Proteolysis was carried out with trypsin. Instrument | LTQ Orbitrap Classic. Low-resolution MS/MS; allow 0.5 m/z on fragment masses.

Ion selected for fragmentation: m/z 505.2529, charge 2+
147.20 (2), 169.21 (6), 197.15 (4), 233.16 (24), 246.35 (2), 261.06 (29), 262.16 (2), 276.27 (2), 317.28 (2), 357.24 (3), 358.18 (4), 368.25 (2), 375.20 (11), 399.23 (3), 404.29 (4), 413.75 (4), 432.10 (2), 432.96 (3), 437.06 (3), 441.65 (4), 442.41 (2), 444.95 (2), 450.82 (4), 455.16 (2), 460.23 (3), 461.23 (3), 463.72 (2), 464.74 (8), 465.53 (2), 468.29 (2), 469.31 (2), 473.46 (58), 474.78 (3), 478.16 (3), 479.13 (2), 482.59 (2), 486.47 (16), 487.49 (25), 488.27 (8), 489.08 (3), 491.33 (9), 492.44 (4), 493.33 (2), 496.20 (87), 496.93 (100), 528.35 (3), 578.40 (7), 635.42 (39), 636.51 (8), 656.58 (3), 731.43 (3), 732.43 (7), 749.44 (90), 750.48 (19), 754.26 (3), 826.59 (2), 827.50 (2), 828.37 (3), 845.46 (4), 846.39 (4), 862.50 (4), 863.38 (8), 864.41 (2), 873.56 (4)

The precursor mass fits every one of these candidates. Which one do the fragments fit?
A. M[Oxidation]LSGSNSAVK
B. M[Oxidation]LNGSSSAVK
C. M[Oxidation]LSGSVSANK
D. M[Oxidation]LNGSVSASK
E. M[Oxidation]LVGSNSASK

B; M[Oxidation]LNGSSSAVK.

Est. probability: 0.99
Peak annotations: 749.44 [y8] | 496.20 [prec-18(2+)] | 635.42 [y7] | 261.06 [b2] | 233.16 [a2] | 750.48 [y8 iso1] | 375.20 [b3] | 491.33 [y5] | 863.38 [b9] | 636.51 [y7 iso1] | 732.43 [y8-17] | 578.40 [y6] | 846.39 [b9-17] | 492.44 [y5 iso1] | 862.50 [y9] | 358.18 [b3-17] | 357.24 [b3-18] | 731.43 [y8-18] | 147.20 [y1] | 864.41 [b9 iso1] | 317.28 [y3]